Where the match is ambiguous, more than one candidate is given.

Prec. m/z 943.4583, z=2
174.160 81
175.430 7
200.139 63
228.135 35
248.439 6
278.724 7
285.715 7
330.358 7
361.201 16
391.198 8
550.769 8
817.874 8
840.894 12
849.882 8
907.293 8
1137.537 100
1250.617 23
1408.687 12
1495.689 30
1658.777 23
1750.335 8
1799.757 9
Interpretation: NIYSSALGEENAYIWR
Match confidence: strong, 90%
Modifications: none | Molecular formula: C85H124N22O27 | Mass error: +0.8 ppm | Source protein: Phosphate carrier protein, mitochondrial (C33F10.12, Q18390) | Species: Caenorhabditis elegans | Precursor neutral mass: 1884.902 Da
What each peak is: 200.139 a2; 228.135 b2; 361.201 y2; 391.198 b3; 1137.537 y9; 1250.617 y10; 1408.687 y12; 1658.777 y14

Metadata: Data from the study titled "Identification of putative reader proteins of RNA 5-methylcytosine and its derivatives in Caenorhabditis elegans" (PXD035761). The sample was taken from Caenorhabditis elegans. For digestion, trypsin was used. The data come from Q Exactive. Fragment peaks have been charge-reduced to 1+ wherever their charge could be determined.